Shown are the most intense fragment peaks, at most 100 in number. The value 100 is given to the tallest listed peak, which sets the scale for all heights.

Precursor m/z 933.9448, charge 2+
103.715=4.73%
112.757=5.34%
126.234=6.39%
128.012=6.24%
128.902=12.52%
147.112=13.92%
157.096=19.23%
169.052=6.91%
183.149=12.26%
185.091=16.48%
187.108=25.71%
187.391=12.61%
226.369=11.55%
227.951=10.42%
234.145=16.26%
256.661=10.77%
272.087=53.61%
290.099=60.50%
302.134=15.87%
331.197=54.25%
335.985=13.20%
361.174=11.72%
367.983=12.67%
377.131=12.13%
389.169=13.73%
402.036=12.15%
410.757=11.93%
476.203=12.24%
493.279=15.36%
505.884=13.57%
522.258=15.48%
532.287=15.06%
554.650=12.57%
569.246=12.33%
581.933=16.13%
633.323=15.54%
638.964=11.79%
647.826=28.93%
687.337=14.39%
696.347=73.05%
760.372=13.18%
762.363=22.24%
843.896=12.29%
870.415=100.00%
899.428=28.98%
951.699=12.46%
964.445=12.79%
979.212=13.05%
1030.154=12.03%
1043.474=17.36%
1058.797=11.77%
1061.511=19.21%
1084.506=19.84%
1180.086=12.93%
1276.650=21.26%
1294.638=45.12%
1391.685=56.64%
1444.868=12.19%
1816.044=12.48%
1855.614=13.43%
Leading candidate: SSDVSPPLGQHETGGSPSK
Confidence in the match: 0.99
Runners-up: n/a
Chemical formula: C77H123N23O31; Share of listed intensity explained: 55%; Backbone bonds with an ion: 11 of 18; Neutral mass: 1865.875 Da; Order taken from the database: S1-D3, P7-L8, G9-Q10, T13-S16
Assignments:
147.112 y1
157.096 internal SP-28
185.091 internal SP
187.108 internal VS
234.145 y2
272.087 b3-18
290.099 b3
302.134 internal SDV
331.197 y3
361.174 a4
389.169 b4
476.203 b5
493.279 internal PPLGQ
633.323 y7
647.826 y13^2
687.337 y14-18^2
696.347 y14^2
762.363 y8
899.428 y9
1084.506 y11
1276.650 y13-18
1294.638 y13
1391.685 y14

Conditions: The sample: run type: standard. The technique used to fragment the peptides was HCD. These are synthetic peptides, not a digest.